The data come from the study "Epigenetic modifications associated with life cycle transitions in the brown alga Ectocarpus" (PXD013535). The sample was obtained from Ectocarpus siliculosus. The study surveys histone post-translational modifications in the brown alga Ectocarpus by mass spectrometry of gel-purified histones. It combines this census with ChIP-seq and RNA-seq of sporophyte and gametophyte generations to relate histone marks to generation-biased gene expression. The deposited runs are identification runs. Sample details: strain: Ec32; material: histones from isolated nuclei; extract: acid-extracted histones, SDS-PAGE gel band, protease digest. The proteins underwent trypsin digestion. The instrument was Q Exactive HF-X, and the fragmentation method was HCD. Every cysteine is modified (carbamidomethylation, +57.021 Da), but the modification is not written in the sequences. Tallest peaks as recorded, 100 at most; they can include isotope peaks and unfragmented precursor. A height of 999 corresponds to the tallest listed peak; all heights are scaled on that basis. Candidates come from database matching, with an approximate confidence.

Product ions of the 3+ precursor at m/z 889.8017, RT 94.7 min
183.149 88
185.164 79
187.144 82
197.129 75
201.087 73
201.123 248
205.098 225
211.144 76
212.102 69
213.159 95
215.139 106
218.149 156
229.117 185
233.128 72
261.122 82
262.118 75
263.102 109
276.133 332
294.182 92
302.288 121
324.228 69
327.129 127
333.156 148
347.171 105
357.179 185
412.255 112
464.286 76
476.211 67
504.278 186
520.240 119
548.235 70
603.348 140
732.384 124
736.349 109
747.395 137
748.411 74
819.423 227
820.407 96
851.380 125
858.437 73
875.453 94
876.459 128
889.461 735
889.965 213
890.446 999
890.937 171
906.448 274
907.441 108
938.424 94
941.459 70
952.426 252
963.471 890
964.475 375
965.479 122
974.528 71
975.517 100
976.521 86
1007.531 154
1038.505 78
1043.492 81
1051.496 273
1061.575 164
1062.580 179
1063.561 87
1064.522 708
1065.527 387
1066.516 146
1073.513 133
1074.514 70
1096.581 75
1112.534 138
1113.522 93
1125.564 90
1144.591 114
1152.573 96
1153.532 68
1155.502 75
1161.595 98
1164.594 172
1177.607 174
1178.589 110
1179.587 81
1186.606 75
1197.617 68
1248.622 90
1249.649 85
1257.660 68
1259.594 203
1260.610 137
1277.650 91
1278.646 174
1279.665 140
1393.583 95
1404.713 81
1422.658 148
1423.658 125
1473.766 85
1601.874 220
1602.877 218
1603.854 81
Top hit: GFAAEFDSLKPLLTLTGSSEVSLER (very strong)
PTMs: none
Formula: C119H191N29O40
Monoisotopic mass: 2666.3803 Da
Precursor error: +1.1 ppm
Share of listed intensity explained: 35%
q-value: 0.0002
Species: Ectocarpus siliculosus
Neutral mass: 2666.383 Da
Fragment matches:
963.471: y9
1064.522: y10
1065.527: y10 isotope
964.475: y9 isotope
276.133: b3
906.448: y8
819.423: y7
205.098: b2
1601.874: y15
1602.877: y15 isotope
504.278: y4
1177.607: y11
1278.646: y12
1066.516: b10
603.348: y5
732.384: y6
965.479: y9 2nd isotope
347.171: b4
938.424: b9
1473.766: b14-NH3
1603.854: b15
1096.581: y20++
324.228: int. PLL
476.211: b5